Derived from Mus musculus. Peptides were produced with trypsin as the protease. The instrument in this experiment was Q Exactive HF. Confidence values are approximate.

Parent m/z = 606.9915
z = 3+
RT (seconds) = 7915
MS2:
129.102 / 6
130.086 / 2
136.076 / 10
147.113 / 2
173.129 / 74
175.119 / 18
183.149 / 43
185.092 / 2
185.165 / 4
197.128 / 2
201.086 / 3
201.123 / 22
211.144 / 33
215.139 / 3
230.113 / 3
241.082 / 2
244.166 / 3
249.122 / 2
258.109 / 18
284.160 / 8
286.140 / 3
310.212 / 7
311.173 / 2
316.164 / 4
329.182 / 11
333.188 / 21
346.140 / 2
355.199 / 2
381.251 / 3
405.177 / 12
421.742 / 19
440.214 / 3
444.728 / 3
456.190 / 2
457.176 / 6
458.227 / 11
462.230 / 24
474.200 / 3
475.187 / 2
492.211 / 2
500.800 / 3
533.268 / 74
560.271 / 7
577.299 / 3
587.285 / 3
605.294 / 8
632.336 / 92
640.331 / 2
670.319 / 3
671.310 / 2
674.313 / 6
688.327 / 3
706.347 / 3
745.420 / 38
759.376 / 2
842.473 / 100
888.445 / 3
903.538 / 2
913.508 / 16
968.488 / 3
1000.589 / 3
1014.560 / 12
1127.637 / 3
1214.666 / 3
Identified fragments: y1 175.119 | y3 333.188 | y4 462.230 | y5 533.268 | y6 632.336 | y7 745.420 | y8 842.473 | y8++ 421.742 | y9 913.508 | y10 1014.560 | y11 1127.637 | y12 1214.666 | b2 201.123 | b3 329.182 | b4 458.227 | b5 605.294 | y3-NH3 316.164 | b3-H2O 311.173 | b4-H2O 440.214 | b5-H2O 587.285 | b6-H2O 674.313 | b8-H2O 888.445 | a2 173.129 | a5 577.299 | int PL-CO 183.149 | int LT-H2O 197.128 | int AE 201.086 | int PL 211.144 | int LT 215.139 | int QE-CO 230.113 | int QE 258.109 | int PLV 310.212 | int APLV 381.251 | int QEF 405.177 | int QEFS 492.211
Proposed peptide: SIQEFSLTAPLVAESAR
Confidence: 0.99
Modified residues: none | Elemental formula: C80H131N21O27 | Precursor mass error: +0.2 ppm | Intensity explained: 88% | Backbone bonds with an ion: 14 of 16 | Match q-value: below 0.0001 | From protein: Platelet glycoprotein Ib beta chain (Gp1bb, P56400) | Species: Mus musculus | Observed mass: 1817.953 Da